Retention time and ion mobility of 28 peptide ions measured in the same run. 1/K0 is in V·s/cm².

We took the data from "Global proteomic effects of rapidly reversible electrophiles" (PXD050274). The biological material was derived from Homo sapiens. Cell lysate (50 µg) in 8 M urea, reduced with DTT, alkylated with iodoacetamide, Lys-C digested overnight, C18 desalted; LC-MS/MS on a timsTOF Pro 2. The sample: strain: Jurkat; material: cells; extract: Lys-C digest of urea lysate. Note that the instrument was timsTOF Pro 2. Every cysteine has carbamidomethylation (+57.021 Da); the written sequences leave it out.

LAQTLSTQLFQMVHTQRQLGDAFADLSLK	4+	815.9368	46.8	1.017
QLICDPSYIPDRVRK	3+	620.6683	27.0	0.836
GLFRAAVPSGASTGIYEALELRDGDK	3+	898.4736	38.1	1.141
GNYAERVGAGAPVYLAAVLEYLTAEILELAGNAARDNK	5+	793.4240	56.7	1.050
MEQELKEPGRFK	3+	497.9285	20.1	0.784
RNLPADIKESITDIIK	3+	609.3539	36.9	0.905
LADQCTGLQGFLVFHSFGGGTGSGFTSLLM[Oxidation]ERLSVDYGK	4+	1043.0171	62.9	1.106
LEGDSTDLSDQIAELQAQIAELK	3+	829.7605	50.9	1.041
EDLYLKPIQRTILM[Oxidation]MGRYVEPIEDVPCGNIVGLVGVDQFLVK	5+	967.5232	52.8	1.142
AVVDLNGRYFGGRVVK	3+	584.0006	28.4	0.856
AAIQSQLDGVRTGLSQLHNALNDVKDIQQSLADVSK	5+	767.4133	47.7	0.964
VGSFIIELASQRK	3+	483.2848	35.1	0.793
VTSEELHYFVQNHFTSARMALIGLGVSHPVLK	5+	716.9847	41.9	0.974
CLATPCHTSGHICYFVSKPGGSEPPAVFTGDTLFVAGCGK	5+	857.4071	36.6	1.094
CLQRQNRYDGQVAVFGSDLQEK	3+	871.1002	27.8	0.988
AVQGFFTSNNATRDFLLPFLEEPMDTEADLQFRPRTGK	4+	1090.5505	48.5	1.081
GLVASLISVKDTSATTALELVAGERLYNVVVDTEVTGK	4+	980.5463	52.3	1.197
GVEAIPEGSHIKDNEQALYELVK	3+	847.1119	35.1	1.086
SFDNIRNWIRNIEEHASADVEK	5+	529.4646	43.6	0.859
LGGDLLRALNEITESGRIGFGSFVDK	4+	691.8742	50.9	0.939
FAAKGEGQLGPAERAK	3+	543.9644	17.7	0.843
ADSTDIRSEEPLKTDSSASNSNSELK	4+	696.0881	22.7	0.962
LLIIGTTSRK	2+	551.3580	25.8	0.932
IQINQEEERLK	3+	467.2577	22.6	0.765
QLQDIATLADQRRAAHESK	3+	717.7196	23.9	0.936
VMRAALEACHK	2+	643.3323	16.2	0.952
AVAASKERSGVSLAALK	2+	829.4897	22.6	1.095
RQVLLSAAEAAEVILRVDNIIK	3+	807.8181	49.3	1.086